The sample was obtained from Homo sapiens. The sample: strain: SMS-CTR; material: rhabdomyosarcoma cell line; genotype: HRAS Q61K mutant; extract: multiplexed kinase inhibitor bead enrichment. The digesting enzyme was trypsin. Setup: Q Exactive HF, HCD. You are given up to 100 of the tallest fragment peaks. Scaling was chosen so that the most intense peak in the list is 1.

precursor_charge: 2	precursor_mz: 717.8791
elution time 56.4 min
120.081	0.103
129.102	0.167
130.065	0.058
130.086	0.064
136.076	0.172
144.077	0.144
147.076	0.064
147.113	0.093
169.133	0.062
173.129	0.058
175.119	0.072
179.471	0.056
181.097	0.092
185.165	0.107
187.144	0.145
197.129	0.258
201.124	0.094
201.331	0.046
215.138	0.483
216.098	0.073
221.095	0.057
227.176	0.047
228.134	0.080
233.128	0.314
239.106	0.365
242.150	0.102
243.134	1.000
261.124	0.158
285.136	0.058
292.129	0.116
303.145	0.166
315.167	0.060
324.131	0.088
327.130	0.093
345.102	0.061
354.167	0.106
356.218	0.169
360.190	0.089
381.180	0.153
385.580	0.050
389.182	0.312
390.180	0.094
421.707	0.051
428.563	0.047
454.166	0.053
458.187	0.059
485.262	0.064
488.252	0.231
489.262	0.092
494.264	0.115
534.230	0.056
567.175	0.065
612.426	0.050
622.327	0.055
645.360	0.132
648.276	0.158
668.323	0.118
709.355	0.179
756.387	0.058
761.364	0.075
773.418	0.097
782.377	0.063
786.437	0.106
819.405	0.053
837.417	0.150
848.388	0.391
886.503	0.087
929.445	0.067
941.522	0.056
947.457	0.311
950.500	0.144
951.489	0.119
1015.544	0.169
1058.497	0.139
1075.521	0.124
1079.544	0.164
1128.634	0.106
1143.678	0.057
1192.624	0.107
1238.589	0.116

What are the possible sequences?
LEIELQSQLSM[Oxidation]K
Estimated confidence: 0.99

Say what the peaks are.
{"y1": 147.113, "y3": 381.180, "y4": 494.264, "y5": 622.327, "y6": 709.355, "y7": 837.417, "y8": 950.500, "y9": 1079.544, "y10": 1192.624, "b2": 243.134, "b3": 356.218, "b4": 485.262, "y1-H2O": 129.102, "y1-NH3": 130.086, "y6-CH4SO": 645.360, "y7-CH4SO": 773.418, "y7-H2O": 819.405, "y8-CH4SO": 886.503, "y9-CH4SO": 1015.544, "a2": 215.138}

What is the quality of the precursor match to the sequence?
A theoretical m/z of 717.8791 puts the error at 0.0 ppm.

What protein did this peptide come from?
Keratin, type I cytoskeletal 14 (KRT14, P02533), residues 341 to 352 (shared; other genes: 5).

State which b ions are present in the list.
b2, b3 and b4.